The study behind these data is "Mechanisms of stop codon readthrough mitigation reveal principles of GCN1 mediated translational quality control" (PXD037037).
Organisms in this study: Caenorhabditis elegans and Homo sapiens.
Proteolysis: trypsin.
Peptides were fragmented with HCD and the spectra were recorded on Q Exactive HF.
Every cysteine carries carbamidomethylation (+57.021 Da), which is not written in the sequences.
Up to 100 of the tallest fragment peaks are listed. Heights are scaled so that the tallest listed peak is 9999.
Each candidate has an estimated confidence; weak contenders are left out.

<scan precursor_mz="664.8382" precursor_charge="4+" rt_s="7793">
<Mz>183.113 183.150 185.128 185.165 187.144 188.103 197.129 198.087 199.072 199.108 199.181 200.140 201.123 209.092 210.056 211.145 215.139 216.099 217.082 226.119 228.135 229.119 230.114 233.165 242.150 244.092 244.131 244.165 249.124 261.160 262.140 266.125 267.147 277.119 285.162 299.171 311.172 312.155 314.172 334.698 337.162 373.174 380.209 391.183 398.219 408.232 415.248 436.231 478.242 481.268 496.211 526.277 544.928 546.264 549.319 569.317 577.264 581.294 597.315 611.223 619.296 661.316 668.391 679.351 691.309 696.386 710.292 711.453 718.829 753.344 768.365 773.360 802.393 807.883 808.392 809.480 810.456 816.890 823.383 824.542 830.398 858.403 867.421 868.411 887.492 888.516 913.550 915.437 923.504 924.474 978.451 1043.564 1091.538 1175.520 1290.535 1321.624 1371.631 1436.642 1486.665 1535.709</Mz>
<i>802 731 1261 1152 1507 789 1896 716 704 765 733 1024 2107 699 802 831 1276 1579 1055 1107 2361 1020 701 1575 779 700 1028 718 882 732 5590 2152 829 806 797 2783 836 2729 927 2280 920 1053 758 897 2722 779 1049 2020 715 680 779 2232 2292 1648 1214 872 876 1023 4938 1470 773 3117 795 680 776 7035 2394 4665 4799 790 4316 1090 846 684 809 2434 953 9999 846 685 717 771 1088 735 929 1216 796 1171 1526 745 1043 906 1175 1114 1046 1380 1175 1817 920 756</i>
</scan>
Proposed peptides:
1. FLHQAVLNTPVDTEIRMNWEDK, 0.99
Theoretical neutral mass: 2655.3115 Da
Precursor mass error: +4.6 ppm
Matched intensity: 63%
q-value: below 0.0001
Order not fixed by the main ion series: F1-L2, T13-E14, R16-M17, D21-K22
What each peak is: 816.890 y13++, 696.386 b6, 262.140 y2, 597.315 b5, 718.829 y11++, 768.365 y12++, 661.316 y10++, 299.171 QAV internal, 312.155 PVD internal, 398.219 b3, 809.480 b7, 228.135 LN internal, 544.928 y13+++, 526.277 b4, 266.125 HQ internal, 436.231 HQAV internal, 197.129 PV internal, 1436.642 y11, 546.264 y8++, 216.099 NT internal, 233.165 a2, 923.504 b8, 1321.624 y10, 1091.538 y8, 915.437 y15-H2O++, 867.421 y14++, 217.082 DT internal, 373.174 y3-H2O, 978.451 y7, 244.131 y2-H2O, 200.140 LN-CO internal, 337.162 HQA internal, 391.183 y3, 577.264 y4, 569.317 a5, 668.391 a6, 188.103 NT-CO internal, 691.309 y5, 858.403 y14-H2O++, 199.108 TP internal, 380.209 b3-H2O, 1535.709 y12, 261.160 b2, 198.087 NT-H2O internal, 199.072 DT-H2O internal, 807.883 y13-H2O++, 679.351 b6-NH3